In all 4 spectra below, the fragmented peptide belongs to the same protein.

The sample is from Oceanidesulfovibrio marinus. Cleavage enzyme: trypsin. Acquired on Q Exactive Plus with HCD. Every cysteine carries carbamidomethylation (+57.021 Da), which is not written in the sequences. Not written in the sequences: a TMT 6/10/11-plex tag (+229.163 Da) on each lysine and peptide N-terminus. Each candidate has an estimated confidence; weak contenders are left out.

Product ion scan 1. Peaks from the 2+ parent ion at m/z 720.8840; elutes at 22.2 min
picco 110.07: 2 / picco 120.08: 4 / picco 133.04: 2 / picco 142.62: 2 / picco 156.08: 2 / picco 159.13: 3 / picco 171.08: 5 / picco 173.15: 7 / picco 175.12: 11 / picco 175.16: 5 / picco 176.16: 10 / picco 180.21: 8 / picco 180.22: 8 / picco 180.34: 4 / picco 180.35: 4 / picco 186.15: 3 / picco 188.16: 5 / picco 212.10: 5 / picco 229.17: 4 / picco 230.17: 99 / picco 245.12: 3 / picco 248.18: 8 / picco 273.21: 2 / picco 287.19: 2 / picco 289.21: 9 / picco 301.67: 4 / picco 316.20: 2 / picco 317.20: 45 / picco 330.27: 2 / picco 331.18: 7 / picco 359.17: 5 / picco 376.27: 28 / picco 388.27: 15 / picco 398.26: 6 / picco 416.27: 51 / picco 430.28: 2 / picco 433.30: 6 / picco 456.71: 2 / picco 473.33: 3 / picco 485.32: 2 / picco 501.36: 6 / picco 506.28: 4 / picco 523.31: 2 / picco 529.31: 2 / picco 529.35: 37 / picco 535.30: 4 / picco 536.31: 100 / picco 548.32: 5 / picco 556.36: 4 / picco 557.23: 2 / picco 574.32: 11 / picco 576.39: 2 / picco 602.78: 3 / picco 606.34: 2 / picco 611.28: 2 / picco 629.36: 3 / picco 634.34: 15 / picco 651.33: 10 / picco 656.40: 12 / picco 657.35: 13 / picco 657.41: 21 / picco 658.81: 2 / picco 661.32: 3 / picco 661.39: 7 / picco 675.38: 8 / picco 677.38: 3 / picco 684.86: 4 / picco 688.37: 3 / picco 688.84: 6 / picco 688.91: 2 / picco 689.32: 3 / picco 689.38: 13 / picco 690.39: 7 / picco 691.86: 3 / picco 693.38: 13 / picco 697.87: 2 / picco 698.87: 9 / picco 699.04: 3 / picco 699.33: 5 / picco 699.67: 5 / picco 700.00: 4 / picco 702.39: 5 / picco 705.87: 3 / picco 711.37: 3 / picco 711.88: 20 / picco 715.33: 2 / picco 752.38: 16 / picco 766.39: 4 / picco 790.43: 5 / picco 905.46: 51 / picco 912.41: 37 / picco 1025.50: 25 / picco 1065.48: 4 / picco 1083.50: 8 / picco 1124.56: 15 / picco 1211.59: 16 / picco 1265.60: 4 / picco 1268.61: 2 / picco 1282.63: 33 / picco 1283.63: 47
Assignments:
ion	m/z
y1 +K	376.27
y2 +C	536.31
y3 +D	651.33
y4 +T	752.38
y5 +C	912.41
y5 2+	456.71
y6 +I	1025.50
y7 +V	1124.56
b1 +S	317.20
b2 +V	416.27
b3 +I	529.35
b4 +C	689.38
b5 +T	790.43
b6 +D	905.46
b7 +C	1065.48
b2-H2O	398.26
a1	289.21
a2	388.27
a3	501.36
a4	661.39
parent-H2O 2+	711.88
C(cam) immonium	133.04
intact tag	230.17
Putative IDs:
- SVICTDCK (99%)

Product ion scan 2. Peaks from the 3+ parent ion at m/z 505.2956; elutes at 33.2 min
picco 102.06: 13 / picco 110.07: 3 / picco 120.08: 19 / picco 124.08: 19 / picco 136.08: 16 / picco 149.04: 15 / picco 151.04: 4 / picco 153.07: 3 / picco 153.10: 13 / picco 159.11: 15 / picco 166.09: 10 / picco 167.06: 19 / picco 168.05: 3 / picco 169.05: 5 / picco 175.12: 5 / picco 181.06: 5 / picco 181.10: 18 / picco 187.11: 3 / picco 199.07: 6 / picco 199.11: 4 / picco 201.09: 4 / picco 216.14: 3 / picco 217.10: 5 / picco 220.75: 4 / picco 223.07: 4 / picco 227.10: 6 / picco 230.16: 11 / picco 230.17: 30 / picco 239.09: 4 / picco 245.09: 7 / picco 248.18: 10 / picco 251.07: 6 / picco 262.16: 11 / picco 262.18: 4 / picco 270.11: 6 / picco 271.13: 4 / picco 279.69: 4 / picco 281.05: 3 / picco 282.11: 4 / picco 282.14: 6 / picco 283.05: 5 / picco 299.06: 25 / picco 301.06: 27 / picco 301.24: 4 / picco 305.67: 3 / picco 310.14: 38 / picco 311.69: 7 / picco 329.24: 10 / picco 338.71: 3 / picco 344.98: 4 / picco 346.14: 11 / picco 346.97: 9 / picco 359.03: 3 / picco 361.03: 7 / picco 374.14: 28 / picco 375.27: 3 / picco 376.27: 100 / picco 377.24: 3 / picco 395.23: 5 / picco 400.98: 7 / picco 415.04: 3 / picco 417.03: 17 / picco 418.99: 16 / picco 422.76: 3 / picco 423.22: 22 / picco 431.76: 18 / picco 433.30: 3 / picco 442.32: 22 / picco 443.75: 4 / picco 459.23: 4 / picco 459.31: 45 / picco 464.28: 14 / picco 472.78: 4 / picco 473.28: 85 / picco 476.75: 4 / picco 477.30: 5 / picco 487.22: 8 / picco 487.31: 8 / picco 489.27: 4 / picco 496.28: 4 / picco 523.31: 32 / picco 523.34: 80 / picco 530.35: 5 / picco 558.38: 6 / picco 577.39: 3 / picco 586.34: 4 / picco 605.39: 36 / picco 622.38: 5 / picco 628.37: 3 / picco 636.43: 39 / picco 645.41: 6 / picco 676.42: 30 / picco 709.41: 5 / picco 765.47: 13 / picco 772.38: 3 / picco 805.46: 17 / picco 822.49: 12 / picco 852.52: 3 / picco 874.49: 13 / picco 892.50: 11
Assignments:
ion	m/z
y1 +K	376.27
y2 +M[Oxidation]	523.31
y2 2+	262.16
y3 +V	622.38
y3 2+	311.69
y4 +S	709.41
b1 +V	329.24
b2 +L	442.32
b3 +Y	605.39
b4 +A	676.42
b5 +E	805.46
b6 +S	892.50
y2-CH4SO	459.31
y2-CH4SO 2+	230.16
y3-CH4SO	558.38
y3-CH4SO 2+	279.69
y4-CH4SO	645.41
b6-H2O	874.49
a1	301.24
a3	577.39
E immonium	102.06
Y immonium	136.08
intact tag	230.17
Putative IDs:
- VLYAESVM[Oxidation]K (99%)

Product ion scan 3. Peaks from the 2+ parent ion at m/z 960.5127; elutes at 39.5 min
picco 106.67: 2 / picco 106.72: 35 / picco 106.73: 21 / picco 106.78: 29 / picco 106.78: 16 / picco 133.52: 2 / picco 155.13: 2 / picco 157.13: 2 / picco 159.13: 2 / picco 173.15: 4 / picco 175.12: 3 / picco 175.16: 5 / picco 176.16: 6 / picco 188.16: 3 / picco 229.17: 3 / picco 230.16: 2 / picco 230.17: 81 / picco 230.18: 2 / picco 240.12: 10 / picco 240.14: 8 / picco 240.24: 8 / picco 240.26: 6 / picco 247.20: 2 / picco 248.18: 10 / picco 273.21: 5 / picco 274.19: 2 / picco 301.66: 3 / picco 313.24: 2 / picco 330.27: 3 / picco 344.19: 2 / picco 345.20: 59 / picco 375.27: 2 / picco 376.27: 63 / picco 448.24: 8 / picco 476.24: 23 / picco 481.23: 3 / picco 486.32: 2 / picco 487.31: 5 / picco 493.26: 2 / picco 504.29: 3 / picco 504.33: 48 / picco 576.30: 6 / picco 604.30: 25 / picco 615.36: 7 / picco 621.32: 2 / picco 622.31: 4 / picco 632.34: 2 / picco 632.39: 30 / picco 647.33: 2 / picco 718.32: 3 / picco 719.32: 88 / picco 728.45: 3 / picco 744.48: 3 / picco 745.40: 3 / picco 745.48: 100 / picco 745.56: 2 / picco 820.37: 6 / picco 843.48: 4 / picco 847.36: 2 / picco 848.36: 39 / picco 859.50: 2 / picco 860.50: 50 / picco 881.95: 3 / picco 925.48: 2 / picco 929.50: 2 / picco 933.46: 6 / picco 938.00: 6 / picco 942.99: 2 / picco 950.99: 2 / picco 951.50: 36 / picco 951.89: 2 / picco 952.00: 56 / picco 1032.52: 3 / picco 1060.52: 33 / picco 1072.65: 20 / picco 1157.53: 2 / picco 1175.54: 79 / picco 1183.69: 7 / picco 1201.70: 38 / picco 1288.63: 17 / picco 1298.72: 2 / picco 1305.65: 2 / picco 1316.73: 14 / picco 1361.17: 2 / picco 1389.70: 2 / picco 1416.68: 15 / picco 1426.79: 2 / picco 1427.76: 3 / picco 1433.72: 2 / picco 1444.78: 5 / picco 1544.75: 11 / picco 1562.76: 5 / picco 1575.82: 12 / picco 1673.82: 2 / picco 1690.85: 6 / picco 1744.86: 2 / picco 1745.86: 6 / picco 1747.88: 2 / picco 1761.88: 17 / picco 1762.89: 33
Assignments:
ion	m/z
y1 +K	376.27
y2 +Q	504.33
y3 +Q	632.39
y4 +L	745.48
y5 +D	860.50
y7 +LV	1072.65
y8 +E	1201.70
y9 +D	1316.73
y10 +Q	1444.78
y11 +M	1575.82
b1 +D	345.20
b2 +M	476.24
b3 +Q	604.30
b4 +D	719.32
b5 +E	848.36
b7 +LV	1060.52
b8 +D	1175.54
b9 +L	1288.63
b10 +Q	1416.68
b11 +Q	1544.75
y2-H2O	486.32
y2-NH3	487.31
y3-NH3	615.36
y4-NH3	728.45
y5-NH3	843.48
y8-H2O	1183.69
y9-H2O	1298.72
y10-NH3	1427.76
b8-H2O	1157.53
a2	448.24
a3	576.30
a5	820.37
a7	1032.52
parent-H2O 2+	951.50
parent-NH3 2+	952.00
intact tag	230.17
Putative IDs:
- DMQDELVDLQQK (99%)

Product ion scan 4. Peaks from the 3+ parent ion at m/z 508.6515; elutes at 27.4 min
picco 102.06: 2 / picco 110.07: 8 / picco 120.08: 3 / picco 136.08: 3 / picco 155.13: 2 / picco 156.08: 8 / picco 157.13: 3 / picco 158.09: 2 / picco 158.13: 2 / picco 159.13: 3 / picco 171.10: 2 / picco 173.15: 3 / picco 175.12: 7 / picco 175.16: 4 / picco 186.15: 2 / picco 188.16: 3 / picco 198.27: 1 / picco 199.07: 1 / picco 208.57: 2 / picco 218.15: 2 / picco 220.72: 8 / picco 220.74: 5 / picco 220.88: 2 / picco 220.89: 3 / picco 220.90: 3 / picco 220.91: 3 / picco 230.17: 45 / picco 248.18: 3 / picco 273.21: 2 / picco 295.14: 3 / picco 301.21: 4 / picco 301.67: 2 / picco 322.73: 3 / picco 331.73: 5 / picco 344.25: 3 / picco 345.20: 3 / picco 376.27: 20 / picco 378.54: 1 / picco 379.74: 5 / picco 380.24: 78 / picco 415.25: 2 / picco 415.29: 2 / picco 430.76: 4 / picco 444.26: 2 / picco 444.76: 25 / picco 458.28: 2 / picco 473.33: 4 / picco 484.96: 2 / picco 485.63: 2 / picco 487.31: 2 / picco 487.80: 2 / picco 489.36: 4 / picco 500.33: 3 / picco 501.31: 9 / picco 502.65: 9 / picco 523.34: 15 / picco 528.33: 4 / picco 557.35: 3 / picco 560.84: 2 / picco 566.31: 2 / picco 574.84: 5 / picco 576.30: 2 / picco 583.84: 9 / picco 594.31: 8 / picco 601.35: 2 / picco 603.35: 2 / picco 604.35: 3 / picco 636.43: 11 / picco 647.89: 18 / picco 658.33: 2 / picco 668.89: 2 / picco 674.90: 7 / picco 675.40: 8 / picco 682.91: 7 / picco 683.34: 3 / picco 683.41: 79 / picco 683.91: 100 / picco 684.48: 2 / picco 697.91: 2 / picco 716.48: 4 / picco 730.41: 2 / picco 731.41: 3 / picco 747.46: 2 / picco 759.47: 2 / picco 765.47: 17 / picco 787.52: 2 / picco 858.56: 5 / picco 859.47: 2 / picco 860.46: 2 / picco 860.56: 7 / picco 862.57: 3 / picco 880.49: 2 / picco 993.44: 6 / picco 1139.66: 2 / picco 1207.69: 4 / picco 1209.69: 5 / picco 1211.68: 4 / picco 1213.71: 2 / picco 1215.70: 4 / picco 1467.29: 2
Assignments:
ion	m/z
y1 +K	376.27
y2 +F	523.34
y3 +I	636.43
y4 +E	765.47
y5 +D	880.49
b2 2+ +GK	322.73
b3 +D	759.47
b3 2+	380.24
b4 2+ +E	444.76
b5 2+ +I	501.31
b6 2+ +F	574.84
y4-H2O	747.46
parent-H2O 3+	502.65
E immonium	102.06
F immonium	120.08
intact tag	230.17
Putative IDs:
- GKDEIFK (99%)

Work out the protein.
Glycine betaine/L-proline ABC transporter ATP-binding protein (DQK91_00750, A0A6P1ZPP9).

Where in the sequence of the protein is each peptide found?
GKDEIFK (29-35), DMQDELVDLQQK (201-212), VLYAESVMK (272-280), SVICTDCK (339-346).

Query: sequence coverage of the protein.
Coverage 9% (36/411 residues).